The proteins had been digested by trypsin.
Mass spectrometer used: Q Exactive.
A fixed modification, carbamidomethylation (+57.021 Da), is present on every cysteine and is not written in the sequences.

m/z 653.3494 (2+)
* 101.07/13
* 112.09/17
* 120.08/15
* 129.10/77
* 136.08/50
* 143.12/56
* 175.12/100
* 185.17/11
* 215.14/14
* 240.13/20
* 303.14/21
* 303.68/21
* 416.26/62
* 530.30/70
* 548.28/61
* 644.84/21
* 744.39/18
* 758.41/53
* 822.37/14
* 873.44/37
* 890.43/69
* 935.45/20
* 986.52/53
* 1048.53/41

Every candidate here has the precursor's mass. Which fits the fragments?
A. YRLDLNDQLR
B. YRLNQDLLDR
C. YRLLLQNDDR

The answer is A, YRLDLNDQLR.

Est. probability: 0.99
Labelled peaks:
ion	m/z
y1 +R	175.12
y3 +QL	416.26
y6 +LND	758.41
y7 +D	873.44
y8 +L	986.52
b4	548.28
b7 +LND	890.43
b2-NH3	303.14
precursor-NH3++	644.84
immonium Q	101.07
immonium R-NH3	112.09
immonium Y	136.08